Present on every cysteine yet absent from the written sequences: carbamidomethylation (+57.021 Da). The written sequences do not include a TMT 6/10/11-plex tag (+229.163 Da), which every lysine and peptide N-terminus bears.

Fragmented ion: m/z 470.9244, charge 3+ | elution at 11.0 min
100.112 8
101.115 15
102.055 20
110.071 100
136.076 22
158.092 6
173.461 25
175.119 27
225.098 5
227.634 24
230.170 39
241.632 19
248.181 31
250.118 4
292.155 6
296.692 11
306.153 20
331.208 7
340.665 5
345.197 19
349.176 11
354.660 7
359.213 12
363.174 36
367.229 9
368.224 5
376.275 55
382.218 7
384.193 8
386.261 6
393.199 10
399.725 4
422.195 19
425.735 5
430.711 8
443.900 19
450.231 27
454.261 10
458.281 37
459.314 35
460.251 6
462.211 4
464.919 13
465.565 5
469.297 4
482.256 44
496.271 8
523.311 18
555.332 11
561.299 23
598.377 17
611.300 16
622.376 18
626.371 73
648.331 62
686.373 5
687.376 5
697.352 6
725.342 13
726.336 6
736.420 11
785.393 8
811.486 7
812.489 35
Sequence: EVPAHSTEVGR
Posterior probability: 99%
Formula: C57[13C]4H100N17[15N]O20
Theoretical neutral mass: 1409.7466 Da
Matched intensity: 42%
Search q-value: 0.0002
Source protein: Leucine-rich repeat flightless-interacting protein 1 (LRRFIP1, Q32MZ4)
Location: 486-496
Neutral mass: 1409.751 Da
Stretches of unproven order: V9-G10
Peak labels:
y1 175.119
y3 331.208
y4 460.251
y5 561.299
y6 648.331
y7 785.393
y7^2 393.199
b1 359.213
b2 458.281
b3 555.332
b4 626.371
b5^2 382.218
b6^2 425.735
y1-17 158.092
y7-18^2 384.193
a4 598.377
precursor-18^3 464.919
immonium E 102.055
immonium H 110.071
tag ion 230.170

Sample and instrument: Species of origin: Homo sapiens. The sample: material: sperm from semen; clinical group: normal. Digestion was done with trypsin. Spectra were acquired by HCD fragmentation; the instrument was Orbitrap Fusion.